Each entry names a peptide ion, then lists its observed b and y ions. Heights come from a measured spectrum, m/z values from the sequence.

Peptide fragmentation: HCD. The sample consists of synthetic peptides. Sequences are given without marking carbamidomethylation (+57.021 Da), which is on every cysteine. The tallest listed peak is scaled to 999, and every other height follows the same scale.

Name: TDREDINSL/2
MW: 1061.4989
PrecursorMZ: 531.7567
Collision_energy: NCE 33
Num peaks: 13
132.102 320 y1
217.082 60 b2
219.134 500 y2
309.130 60 b5++
333.177 30 y3
373.183 60 b3
422.693 40 b7++
466.209 40 b8++
502.226 50 b4
617.253 999 b5
730.337 639 b6
844.380 859 b7
931.412 220 b8

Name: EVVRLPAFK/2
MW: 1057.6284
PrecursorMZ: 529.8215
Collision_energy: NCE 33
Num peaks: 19
147.113 509 y1
229.118 90 b2
294.181 360 y2
299.190 20 b5++
347.716 30 b6++
365.218 40 y3
366.232 10 y6++
383.235 10 b7++
415.766 40 y7++
462.271 160 y4
465.300 100 y8++
484.288 180 b4
575.355 60 y5
597.372 180 b5
694.425 30 b6
731.456 110 y6
765.462 999 b7
830.525 300 y7
912.530 579 b8

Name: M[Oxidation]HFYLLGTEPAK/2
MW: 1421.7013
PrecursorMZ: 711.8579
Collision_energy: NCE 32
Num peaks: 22
147.113 300 y1
218.150 120 y2
285.102 769 b2
315.203 999 y3
432.170 480 b3
444.245 100 y4
496.277 20 y9++
545.293 70 y5
595.233 180 b4
602.314 380 y6
638.340 220 y11++
708.317 230 b5
715.398 350 y7
821.401 130 b6
828.483 310 y8
878.423 30 b7
979.471 30 b8
991.546 679 y9
1108.513 120 b9
1138.614 839 y10
1275.673 50 y11
1276.603 30 b11

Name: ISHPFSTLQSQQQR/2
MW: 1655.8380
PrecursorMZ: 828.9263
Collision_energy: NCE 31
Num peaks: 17
175.119 40 y1
303.178 20 y2
338.182 400 b3
431.236 20 y3
559.295 20 y4
582.303 30 b5
646.327 90 y5
660.339 170 y11++
728.868 180 y12++
772.384 60 y13++
774.385 110 y6
887.469 90 y7
988.517 80 y8
1011.526 20 b9
1075.549 190 y9
1222.617 150 y10
1319.670 999 y11